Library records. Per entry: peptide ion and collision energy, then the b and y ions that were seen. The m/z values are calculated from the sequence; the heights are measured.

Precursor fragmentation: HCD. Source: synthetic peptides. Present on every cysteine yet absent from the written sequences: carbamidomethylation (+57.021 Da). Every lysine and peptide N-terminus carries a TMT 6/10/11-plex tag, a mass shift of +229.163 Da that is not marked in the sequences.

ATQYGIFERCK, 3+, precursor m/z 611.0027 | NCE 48
    [530.314, 999] <b3>
    [750.398, 709] <b5>
    [301.207, 599] <b1>
    [376.276, 569] <y1>
    [402.255, 519] <b2>
    [536.306, 440] <y2>
    [693.377, 270] <b4>
    [863.482, 120] <b6>
    [346.707, 70] <y3²⁺>
    [1138.624, 70] <y7>
    [1139.593, 70] <b8>
    [1010.551, 60] <b7>
    [484.763, 50] <y5²⁺>
    [648.351, 40] <b9²⁺>

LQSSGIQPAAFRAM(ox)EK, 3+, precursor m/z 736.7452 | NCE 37
    [702.398, 999] <b5>
    [343.254, 908] <b1>
    [943.541, 818] <b7>
    [815.482, 726] <b6>
    [376.276, 545] <y1>
    [471.313, 545] <b2>
    [505.318, 363] <y2>
    [558.345, 272] <b3>
    [743.422, 272] <b12²⁺>
    [1026.560, 272] <y6>
    [645.377, 182] <b4>
    [633.347, 91] <y9²⁺>
    [723.391, 91] <y4>
    [869.461, 91] <y14²⁺>
    [879.492, 91] <y5>
    [1329.736, 91] <b11>
    [1832.953, 91] <b15>

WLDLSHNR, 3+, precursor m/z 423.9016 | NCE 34
    [644.361, 999] <b3>
    [513.253, 549] <y4>
    [426.221, 330] <y3>
    [416.250, 280] <b1>
    [213.614, 260] <y3²⁺>
    [289.162, 230] <y2>
    [529.334, 230] <b2>
    [257.130, 160] <y4²⁺>
    [175.119, 140] <y1>
    [626.337, 120] <y5>
    [757.445, 80] <b4>
    [741.364, 60] <y6>
    [313.672, 50] <y5²⁺>
    [844.477, 40] <b5>
    [854.448, 30] <y7>

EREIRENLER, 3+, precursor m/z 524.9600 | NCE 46
    [175.119, 999] <y1>
    [465.262, 180] <y7²⁺>
    [660.331, 160] <y5>
    [304.162, 140] <y2>
    [531.289, 140] <y4>
    [359.213, 100] <b1>
    [417.246, 80] <y3>
    [258.161, 50] <b2²⁺>
    [757.441, 50] <b4>
    [515.314, 40] <b2>
    [578.817, 40] <b7²⁺>
    [644.357, 40] <b3>
    [699.881, 40] <b9²⁺>
    [322.682, 30] <b3²⁺>
    [521.796, 30] <b6²⁺>
    [529.783, 30] <y8²⁺>
    [408.720, 20] <y6²⁺>

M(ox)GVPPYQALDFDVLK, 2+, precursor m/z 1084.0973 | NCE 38
    [376.276, 999] <y1>
    [533.295, 789] <b3>
    [588.428, 649] <y3>
    [434.227, 639] <b2>
    [489.360, 549] <y2>
    [817.953, 500] <y12²⁺>
    [850.524, 320] <y5>
    [377.206, 200] <b1>
    [965.551, 170] <y6>
    [703.455, 160] <y4>
    [1078.635, 110] <y7>
    [1149.672, 110] <y8>
    [1634.899, 90] <y12>
    [1277.730, 40] <y9>
    [1537.846, 40] <y11>
    [769.427, 30] <y11²⁺>
    [1440.794, 30] <y10>
    [630.348, 20] <b4>
    [890.464, 10] <b6>
    [1018.523, 10] <b7>

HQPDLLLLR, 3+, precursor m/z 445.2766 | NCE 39
    [367.229, 999] <b1>
    [495.288, 460] <b2>
    [514.371, 430] <y4>
    [627.455, 430] <y5>
    [401.287, 420] <y3>
    [175.119, 360] <y1>
    [354.187, 360] <b4²⁺>
    [742.482, 260] <y6>
    [248.147, 200] <b2²⁺>
    [839.535, 190] <y7>
    [288.203, 160] <y2>
    [184.118, 140] <b1²⁺>
    [707.367, 130] <b4>
    [410.729, 40] <b5²⁺>
    [296.674, 20] <b3²⁺>
    [420.271, 20] <y7²⁺>
    [820.451, 20] <b5>

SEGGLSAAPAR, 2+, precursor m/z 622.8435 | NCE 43
    [175.119, 999] <y1>
    [760.404, 547] <b6>
    [831.441, 473] <b7>
    [560.288, 431] <b4>
    [343.209, 379] <y3>
    [799.442, 358] <y9>
    [673.372, 347] <b5>
    [902.478, 347] <b8>
    [317.202, 273] <b1>
    [446.245, 263] <b2>
    [414.246, 168] <y4>
    [572.315, 137] <y6>
    [485.283, 105] <y5>
    [503.266, 105] <b3>
    [928.485, 105] <y10>
    [246.156, 42] <y2>
    [685.399, 32] <y7>
    [400.225, 21] <y9²⁺>

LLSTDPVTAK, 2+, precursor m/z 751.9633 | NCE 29
    [744.482, 999] <y5>
    [759.445, 932] <b5>
    [343.254, 200] <b1>
    [456.338, 133] <b2>
    [1047.588, 133] <y8>
    [1160.672, 133] <y9>
    [376.276, 67] <y1>
    [543.370, 67] <b3>
    [548.361, 67] <y3>
    [859.509, 67] <y6>

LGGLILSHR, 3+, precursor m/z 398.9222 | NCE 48
    [457.297, 999] <b3>
    [175.119, 569] <y1>
    [400.276, 460] <b2>
    [399.210, 230] <y3>
    [343.254, 210] <b1>
    [512.294, 170] <y4>
    [570.381, 150] <b4>
    [312.178, 60] <y2>
    [156.593, 30] <y2²⁺>
    [200.109, 10] <y3²⁺>
    [625.378, 10] <y5>

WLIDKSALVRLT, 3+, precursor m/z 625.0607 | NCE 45
    [416.250, 999] <b1>
    [636.889, 959] <b7²⁺>
    [529.334, 819] <b2>
    [601.371, 599] <b6²⁺>
    [757.445, 529] <b4>
    [693.431, 440] <b8²⁺>
    [558.869, 390] <y8²⁺>
    [557.855, 240] <b5²⁺>
    [642.418, 230] <b3>
    [729.466, 220] <y11²⁺>
    [389.251, 210] <y3>
    [742.966, 180] <b9²⁺>
    [759.472, 160] <y7>
    [488.319, 130] <y4>
    [672.440, 110] <y6>
    [672.924, 100] <y10²⁺>
    [120.066, 90] <y1>
    [616.382, 60] <y9²⁺>
    [1231.757, 60] <y9>
    [1344.841, 60] <y10>
    [233.150, 40] <y2>